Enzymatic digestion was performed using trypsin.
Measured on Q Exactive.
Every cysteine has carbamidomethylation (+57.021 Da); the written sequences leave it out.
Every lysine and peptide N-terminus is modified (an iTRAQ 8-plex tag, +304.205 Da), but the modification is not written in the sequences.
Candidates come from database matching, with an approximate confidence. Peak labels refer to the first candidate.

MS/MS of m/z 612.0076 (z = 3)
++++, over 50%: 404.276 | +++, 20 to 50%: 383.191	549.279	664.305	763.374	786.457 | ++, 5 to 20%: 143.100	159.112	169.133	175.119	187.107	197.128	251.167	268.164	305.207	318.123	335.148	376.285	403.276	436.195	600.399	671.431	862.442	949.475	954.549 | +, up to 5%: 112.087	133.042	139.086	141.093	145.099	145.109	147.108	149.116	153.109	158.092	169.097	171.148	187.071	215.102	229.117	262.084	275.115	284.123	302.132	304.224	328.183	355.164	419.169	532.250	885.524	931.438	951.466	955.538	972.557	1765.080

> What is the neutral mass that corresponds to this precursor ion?
Mass (neutral) 1833.001 Da, computed as (m/z − 1.00728) × 3.

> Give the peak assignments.
y1+ +R (175.119) | y2+ +C (335.148) | y3+ +T (436.195) | y4+ +L (549.279) | y5+ +D (664.305) | y6+ +V (763.374) | y7+ +V (862.442) | y8+ +S (949.475) | b1+ +V (404.276) | b3+ +PV (600.399) | b4+ +A (671.431) | b5+ +D (786.457) | b6+ +V (885.524) | b7+ +S (972.557) | y1-NH3+ (158.092) | y2-NH3+ (318.123) | y3-NH3+ (419.169) | y4-NH3+ (532.250) | b7-H2O+ (954.549) | a1+ (376.285) | VS-CO internal (159.112) | VS-H2O internal (169.097) | PV-CO internal (169.133) | AD internal (187.071) | VS internal (187.107) | PV internal (197.128) | DV internal (215.102) | DL internal (229.117) | TC internal (262.084) | PVA internal (268.164) | DVS-H2O internal (284.123) | DVS internal (302.132) | VDL internal (328.183) | PVAD internal (383.191) | imm R-NH3 (112.087) | imm C(cam) (133.042)

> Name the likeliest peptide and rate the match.
1) VPVADVSVVDLTCR	99%